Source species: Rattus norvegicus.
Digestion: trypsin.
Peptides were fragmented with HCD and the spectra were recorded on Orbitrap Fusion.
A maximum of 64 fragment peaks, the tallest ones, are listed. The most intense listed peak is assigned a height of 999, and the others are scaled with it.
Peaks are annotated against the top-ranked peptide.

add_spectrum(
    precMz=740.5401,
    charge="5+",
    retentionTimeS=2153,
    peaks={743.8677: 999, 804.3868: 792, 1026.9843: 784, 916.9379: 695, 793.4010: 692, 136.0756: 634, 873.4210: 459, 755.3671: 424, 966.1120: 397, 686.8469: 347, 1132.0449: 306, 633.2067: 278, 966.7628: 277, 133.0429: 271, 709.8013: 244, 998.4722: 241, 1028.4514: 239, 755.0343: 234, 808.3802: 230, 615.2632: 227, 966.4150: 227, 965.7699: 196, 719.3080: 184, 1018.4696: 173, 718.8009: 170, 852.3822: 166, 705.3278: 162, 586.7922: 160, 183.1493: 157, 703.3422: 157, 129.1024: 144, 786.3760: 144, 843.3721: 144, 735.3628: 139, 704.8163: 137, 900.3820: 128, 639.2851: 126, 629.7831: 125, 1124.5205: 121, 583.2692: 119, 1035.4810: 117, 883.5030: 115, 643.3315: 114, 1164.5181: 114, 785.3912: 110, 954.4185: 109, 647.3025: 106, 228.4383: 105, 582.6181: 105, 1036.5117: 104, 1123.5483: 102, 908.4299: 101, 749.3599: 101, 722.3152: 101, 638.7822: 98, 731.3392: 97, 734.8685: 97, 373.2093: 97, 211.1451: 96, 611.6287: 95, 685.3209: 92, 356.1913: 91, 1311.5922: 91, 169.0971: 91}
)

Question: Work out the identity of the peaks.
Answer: y3 +PEK at 373.2093; y7 at 883.5030; y9²⁺ +C[+57.0215]E at 586.7922; y10²⁺ +L at 643.3315; y11²⁺ +S at 686.8469; y12²⁺ +N at 743.8677; y13²⁺ +V at 793.4010; y14²⁺ +C[+57.0215] at 873.4210; y14³⁺ at 582.6181; y15²⁺ +S at 916.9379; y15³⁺ at 611.6287; y16²⁺ +Y at 998.4722; y17²⁺ +G at 1026.9843; y19²⁺ +PL at 1132.0449; y19³⁺ at 755.0343; y20³⁺ +C[+57.0215] at 808.3802; y24³⁺ at 965.7699; y26³⁺ +GT at 1018.4696; b6 at 703.3422; b7 +T at 804.3868; b11²⁺ at 638.7822; b12²⁺ +C[+57.0215] at 718.8009; b15²⁺ +PLG at 852.3822; y1-H2O at 129.1024; y12-H2O²⁺ at 734.8685; y12-NH3²⁺ at 735.3628; y15-NH3²⁺ at 908.4299; y19-NH3²⁺ at 1123.5483; b6-H2O at 685.3209; b7-H2O at 786.3760; b11-H2O²⁺ at 629.7831; b12-H2O²⁺ at 709.8013; b15-H2O²⁺ at 843.3721; internal PL-CO at 183.1493; internal PL at 211.1451; imm(C(cam)) at 133.0429; imm(Y) at 136.0756; b11²⁺ isotope at 639.2851; b12²⁺ isotope at 719.3080; y19³⁺ isotope at 755.3671; y24³⁺ isotope at 966.1120

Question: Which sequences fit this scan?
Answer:
  KPYQEGTPC[+57.0215]SQC[+57.0215]PLGYSC[+57.0215]VNSLC[+57.0215]EPERKPEK 0.99

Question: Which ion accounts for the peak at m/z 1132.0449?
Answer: Peak at m/z 1132.0449, assigned y19²⁺: the last 19 residues (PLGYSCVNSLCEPERKPEK), charge 2+.

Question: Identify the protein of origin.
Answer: Peptidase inhibitor 16 (Pi16, D3ZGM7), residues 294 to 324.

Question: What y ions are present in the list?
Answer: y3, y7, y9, y10, y11, y12, y13, y14, y15, y16, y17, y19, y20, y24 and y26.